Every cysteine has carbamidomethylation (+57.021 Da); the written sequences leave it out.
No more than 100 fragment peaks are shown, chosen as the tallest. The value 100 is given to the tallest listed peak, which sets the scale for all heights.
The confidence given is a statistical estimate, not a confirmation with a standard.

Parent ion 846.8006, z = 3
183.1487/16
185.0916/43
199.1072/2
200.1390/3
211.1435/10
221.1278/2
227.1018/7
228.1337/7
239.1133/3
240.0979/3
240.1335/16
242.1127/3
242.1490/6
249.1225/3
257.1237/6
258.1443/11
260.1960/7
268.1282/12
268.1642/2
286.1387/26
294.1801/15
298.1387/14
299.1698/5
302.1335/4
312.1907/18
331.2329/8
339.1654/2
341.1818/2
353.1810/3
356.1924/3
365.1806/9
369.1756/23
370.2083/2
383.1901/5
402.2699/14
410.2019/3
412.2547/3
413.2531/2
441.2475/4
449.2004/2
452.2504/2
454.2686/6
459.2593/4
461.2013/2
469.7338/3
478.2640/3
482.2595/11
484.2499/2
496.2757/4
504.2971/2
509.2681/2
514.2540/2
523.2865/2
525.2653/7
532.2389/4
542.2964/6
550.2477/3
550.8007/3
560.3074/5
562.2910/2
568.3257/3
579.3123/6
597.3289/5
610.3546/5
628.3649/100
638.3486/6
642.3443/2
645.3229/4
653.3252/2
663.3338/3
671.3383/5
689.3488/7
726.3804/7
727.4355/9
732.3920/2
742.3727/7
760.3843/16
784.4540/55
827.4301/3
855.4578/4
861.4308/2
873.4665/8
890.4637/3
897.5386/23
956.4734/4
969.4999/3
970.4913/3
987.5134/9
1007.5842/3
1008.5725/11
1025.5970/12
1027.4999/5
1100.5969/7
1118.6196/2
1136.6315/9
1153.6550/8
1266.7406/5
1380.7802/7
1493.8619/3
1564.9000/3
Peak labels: 183.1487 is int(PI-CO); 185.0916 is b2; 199.1072 is int(TP); 200.1390 is int(LN-CO); 211.1435 is int(PI); 221.1278 is int(TF-CO); 227.1018 is int(PE); 228.1337 is int(LN); 242.1490 is int(LQ); 249.1225 is int(TF); 257.1237 is int(QQ); 258.1443 is a3; 260.1960 is y2; 268.1282 is b3-H2O; 286.1387 is b3; 294.1801 is int(TPI-H2O); 298.1387 is int(PEA); 299.1698 is int(ALN); 302.1335 is int(TEA); 312.1907 is int(TPI); 331.2329 is y3; 356.1924 is int(NLQ); 365.1806 is b4-H2O; 369.1756 is int(PEAA); 370.2083 is int(LQQ); 383.1901 is b4; 402.2699 is y4; 412.2547 is int(ALNL); 449.2004 is int(FTEA); 459.2593 is int(PITF); 478.2640 is b5-H2O; 482.2595 is int(PEAAI); 484.2499 is int(NLQQ); 496.2757 is b5; 504.2971 is y10-H2O++; 560.3074 is int(PITFT); 568.3257 is y11-H2O++; 579.3123 is b6-H2O; 597.3289 is b6; 610.3546 is y6-H2O; 628.3649 is y6; 689.3488 is int(PITFTE); 726.3804 is b7-H2O; 727.4355 is y7; 784.4540 is y8; 827.4301 is b8-H2O; 897.5386 is y9; 956.4734 is b9-H2O; 1007.5842 is y10-H2O; 1008.5725 is y10-NH3; 1025.5970 is y10; 1027.4999 is b10-H2O; 1118.6196 is y21-NH3++; 1136.6315 is y11-NH3; 1153.6550 is y11; 1266.7406 is y12; 1380.7802 is y13; 1493.8619 is y14; 1564.9000 is y15
Likeliest peptide: [Acetyl]-AATPITFTEALNLQQLGVPEAAIK
How sure: 99%
Alternative assignments: none found
Modified residues: acetylation on the N-terminus
Elemental formula: C115H188N28O36
Error: +2.3 ppm
Backbone bonds with an ion: 18 of 23
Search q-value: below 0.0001

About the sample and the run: Biological source: Phaeodactylum tricornutum. Sample conditions: material: cells. Protein digestion was performed with trypsin. The peptides were measured on Q Exactive Plus.